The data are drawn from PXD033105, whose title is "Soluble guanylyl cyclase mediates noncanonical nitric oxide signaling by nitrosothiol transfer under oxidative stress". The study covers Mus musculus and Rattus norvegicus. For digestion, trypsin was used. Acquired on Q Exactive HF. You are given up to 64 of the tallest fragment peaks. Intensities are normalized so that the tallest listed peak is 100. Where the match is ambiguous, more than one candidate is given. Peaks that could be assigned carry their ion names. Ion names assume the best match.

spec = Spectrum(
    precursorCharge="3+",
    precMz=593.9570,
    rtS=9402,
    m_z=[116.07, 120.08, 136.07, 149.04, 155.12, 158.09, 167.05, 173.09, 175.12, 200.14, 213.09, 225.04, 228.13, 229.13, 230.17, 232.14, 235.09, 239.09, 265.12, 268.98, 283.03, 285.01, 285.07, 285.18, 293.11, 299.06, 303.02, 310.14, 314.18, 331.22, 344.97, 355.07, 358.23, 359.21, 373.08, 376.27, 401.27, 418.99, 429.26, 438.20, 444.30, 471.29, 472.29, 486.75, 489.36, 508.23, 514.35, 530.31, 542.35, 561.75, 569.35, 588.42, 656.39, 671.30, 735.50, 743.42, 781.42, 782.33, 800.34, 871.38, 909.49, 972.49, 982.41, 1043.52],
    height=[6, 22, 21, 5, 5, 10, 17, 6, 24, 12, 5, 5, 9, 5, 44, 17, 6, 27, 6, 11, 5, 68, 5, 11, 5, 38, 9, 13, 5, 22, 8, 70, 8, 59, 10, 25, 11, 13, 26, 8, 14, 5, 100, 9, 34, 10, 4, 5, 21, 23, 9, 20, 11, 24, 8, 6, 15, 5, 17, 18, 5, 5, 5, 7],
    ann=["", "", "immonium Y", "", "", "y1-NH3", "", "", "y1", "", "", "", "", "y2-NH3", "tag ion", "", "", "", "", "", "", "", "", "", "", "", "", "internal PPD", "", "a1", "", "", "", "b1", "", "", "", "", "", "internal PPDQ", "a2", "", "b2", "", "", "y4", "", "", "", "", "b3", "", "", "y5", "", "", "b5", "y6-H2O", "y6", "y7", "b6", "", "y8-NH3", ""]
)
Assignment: (+229.16)-ELPPDQAEYC(+45.99)IAR (99%)
Calculated monoisotopic mass: 1778.8534 Da
Error: -2.4 ppm
Matched intensity: 40%
Backbone bonds with an ion: 9 of 12
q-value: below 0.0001
Observed mass: 1778.849 Da
Residues whose order the peaks leave open: P4-D5, C10-A12
Probably co-isolated: (+229.16)-AGALNSNDAFVLK(+229.16) [z=3] - b2 358.23, y1 376.27, b3 429.26, y2 489.36, b4 542.35, y3 588.42, b5 656.39, y4 735.50, b6 743.42, b8 972.49, b9 1043.52